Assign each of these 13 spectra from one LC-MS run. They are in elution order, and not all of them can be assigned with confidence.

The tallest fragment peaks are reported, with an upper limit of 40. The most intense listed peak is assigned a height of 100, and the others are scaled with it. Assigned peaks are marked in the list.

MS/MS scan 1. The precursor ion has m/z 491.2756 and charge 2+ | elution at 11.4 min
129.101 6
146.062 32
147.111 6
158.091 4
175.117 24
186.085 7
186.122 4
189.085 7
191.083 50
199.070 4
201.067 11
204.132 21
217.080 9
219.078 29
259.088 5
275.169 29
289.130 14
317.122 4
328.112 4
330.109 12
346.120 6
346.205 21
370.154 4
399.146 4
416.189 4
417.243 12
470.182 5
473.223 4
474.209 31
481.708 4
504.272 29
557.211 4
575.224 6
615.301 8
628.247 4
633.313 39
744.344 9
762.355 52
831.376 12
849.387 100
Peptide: unknown

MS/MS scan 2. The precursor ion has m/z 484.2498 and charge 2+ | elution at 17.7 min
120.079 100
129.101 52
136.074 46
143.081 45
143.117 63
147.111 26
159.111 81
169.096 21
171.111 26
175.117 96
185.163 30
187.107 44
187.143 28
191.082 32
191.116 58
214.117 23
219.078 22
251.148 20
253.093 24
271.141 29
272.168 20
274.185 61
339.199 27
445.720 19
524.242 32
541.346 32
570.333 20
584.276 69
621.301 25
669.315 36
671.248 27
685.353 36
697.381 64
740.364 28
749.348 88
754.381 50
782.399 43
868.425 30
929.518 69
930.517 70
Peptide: no reliable match

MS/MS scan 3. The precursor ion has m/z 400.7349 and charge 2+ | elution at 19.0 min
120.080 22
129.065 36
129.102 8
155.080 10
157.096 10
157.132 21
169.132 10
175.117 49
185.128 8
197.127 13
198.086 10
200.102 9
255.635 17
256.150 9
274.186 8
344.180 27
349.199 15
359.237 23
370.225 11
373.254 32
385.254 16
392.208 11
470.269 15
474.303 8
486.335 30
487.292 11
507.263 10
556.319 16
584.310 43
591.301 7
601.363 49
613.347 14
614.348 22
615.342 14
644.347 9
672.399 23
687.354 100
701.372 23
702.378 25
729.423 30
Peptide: not identified

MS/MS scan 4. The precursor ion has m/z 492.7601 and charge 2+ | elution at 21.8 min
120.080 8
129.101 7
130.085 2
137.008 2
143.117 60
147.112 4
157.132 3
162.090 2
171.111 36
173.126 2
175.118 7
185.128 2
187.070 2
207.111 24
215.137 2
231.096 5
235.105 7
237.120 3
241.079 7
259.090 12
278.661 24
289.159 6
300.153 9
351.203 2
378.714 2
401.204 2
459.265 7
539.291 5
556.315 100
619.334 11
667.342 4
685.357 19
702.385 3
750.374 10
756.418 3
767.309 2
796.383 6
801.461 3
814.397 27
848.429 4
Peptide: no reliable match

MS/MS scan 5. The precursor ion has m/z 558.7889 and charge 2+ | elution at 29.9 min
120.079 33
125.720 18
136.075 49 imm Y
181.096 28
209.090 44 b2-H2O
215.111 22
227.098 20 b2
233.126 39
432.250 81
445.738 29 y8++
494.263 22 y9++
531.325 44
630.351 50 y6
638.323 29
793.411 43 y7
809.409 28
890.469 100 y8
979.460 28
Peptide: EPPYGADVLR
Certainty: 0.90
Runners-up: nothing close
Modifications: none
Molecular formula: C50H77N13O16
Precursor error: +1.9 ppm
Explained intensity: 50%
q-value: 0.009
From protein: Isoleucine--tRNA ligase, mitochondrial (IARS2, Q9NSE4)

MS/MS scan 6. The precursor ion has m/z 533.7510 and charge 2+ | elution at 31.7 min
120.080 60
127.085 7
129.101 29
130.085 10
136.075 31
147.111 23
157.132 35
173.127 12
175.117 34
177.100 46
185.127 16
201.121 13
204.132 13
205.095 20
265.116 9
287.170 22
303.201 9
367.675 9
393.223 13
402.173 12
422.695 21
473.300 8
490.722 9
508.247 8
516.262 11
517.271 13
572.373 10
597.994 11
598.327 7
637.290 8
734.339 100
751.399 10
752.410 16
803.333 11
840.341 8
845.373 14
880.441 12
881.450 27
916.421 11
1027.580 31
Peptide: none found

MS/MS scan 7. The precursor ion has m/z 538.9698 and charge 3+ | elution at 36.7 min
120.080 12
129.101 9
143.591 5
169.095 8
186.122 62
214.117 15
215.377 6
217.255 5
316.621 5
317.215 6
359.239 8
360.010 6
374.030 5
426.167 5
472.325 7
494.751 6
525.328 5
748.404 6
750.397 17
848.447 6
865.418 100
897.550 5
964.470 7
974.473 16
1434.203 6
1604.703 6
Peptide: unassigned

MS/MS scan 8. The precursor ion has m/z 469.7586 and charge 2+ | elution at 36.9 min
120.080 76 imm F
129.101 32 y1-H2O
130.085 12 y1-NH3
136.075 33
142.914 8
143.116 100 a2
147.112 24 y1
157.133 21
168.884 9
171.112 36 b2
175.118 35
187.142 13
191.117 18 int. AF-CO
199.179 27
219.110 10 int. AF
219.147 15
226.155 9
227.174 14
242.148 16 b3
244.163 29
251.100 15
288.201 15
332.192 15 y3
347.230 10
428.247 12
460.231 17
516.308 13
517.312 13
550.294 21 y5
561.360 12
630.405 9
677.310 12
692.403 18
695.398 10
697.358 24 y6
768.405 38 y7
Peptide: GIAFAFNAK
Certainty: 0.85
Runners-up: nothing close
Modifications: none
Molecular formula: C45H67N11O11
Precursor error: +0.5 ppm
Explained intensity: 53%
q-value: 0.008
From protein: Exportin-7 (XPO7, Q9UIA9)

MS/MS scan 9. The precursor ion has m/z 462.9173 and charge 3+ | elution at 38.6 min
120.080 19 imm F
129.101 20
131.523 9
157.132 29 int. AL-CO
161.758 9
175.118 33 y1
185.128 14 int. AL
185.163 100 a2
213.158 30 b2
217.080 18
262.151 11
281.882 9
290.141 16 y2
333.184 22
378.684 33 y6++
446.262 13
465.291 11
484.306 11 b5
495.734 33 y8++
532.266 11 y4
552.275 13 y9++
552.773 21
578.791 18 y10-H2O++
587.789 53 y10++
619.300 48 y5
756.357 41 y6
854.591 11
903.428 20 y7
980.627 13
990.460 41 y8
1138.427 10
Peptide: LVALSFHSLEDR
Certainty: 0.85
Runners-up: LAVISFHSLEDR 0.10
More than one sequence is compatible with the scan.
Modifications: none
Molecular formula: C62H99N17O19
Precursor error: -0.2 ppm
Explained intensity: 76%
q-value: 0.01
From protein: 12S rRNA N(4)-cytidine methyltransferase METTL15 (METTL15, A6NJ78)

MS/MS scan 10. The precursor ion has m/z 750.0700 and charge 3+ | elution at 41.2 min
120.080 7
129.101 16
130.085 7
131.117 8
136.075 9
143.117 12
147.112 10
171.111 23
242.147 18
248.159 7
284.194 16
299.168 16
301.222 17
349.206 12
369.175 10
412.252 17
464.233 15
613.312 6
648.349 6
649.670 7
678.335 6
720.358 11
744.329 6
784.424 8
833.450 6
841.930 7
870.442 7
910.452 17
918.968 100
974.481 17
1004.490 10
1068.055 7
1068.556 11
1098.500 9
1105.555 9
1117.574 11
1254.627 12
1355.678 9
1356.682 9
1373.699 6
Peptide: no peptide assigned

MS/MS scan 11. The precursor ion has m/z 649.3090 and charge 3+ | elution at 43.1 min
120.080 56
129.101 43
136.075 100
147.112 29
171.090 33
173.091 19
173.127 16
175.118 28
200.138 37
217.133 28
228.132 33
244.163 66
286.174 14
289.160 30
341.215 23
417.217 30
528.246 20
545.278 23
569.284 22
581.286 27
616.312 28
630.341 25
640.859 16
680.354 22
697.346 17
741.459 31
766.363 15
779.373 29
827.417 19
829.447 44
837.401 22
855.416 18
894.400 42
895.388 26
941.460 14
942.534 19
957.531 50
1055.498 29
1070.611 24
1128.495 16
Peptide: no reliable match

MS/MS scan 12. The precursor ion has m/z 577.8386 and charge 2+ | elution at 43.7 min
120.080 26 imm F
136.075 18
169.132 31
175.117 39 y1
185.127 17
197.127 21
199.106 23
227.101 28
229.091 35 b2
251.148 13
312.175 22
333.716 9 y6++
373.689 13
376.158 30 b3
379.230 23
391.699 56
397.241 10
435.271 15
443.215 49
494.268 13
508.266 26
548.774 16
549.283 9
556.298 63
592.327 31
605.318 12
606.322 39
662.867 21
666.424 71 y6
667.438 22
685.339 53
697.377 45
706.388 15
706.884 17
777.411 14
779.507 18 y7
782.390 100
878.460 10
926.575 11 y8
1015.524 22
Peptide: NNFLPPIIAR
Certainty: 0.70
Runners-up: nothing close
Probably mixed in: IAIHLNDTHPVLSIPELMHR/4 at m/z 577.31, with 185.127 (b2); 312.175 (y2); 443.215 (y3); 556.298 (y4); 685.339 (y5); 782.390 (y6); 878.460 (b8); 1015.524 (b9)

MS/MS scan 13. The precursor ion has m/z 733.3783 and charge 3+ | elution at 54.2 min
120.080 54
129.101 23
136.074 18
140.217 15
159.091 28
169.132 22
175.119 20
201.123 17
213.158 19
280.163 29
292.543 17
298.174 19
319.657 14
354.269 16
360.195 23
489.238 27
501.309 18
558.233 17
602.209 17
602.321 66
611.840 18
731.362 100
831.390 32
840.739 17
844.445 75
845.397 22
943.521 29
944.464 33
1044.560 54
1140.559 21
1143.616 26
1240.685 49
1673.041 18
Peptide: unidentified

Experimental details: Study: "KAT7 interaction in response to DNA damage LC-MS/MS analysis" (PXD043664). In terms of species, the sample is from Homo sapiens. The study asks which proteins bind the acetyltransferase KAT7 when cells face DNA damage. HCT116 cells were left untreated or treated with etoposide, and KAT7 with its partners was immunoprecipitated with a KAT7-specific antibody and analysed by LC-MS/MS. HCT116 treated with or without etoposide (40 µM, 8 h); KAT7 immunoprecipitated with a specific antibody, gel electrophoresis, digestion; EASY-nLC 1000 nanoLC, NSI, data-dependent MS/MS on Orbitrap; PSM FDR 1%. The enzyme used for digestion was trypsin. MS/MS on Orbitrap Exploris 480, fragmentation by HCD.